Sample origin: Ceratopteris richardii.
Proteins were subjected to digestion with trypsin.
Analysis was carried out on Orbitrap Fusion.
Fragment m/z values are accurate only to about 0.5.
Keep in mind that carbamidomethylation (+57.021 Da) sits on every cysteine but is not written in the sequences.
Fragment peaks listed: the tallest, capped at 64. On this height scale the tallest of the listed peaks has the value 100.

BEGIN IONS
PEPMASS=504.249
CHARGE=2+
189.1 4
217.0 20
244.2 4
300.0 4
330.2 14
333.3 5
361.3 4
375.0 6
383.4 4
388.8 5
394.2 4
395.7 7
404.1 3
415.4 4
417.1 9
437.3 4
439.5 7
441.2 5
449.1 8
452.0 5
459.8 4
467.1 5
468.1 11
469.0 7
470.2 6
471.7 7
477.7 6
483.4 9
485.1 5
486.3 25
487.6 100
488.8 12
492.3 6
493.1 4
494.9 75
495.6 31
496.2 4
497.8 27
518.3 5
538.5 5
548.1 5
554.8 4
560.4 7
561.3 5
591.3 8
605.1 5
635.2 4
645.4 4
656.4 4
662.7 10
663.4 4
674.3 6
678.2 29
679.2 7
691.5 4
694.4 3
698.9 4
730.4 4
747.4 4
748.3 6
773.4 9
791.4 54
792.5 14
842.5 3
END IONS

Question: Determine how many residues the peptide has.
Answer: Residues: 9.

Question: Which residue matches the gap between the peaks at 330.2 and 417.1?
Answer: Subtraction gives 86.9, which matches the residue mass of serine (S) (87.0).

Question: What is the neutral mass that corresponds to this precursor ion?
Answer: It is 1006.483 Da, since (m/z − 1.00728) × 2 gives that value.

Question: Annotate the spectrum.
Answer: 591.3 (y_5), 678.2 (y_6 +S), 791.4 (y_7 +L), 217.0 (b_2 +SE), 330.2 (b_3 +L), 417.1 (b_4 +S), 518.3 (b_5 +T), 748.3 (b_7 +DD), 773.4 (y_7-H2O), 189.1 (a_2), 494.9 (prec-H2O^2), 679.2 (y_6+i), 792.5 (y_7+i)

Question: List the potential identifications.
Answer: SELSTDDLK
Reliability: near certain

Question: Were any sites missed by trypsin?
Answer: None.

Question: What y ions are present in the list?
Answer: y5, y6 and y7.

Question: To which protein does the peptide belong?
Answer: Glucose-6-phosphate 1-dehydrogenase (KP509_04G083200, A0A8T2UYT3), residues 238 to 246.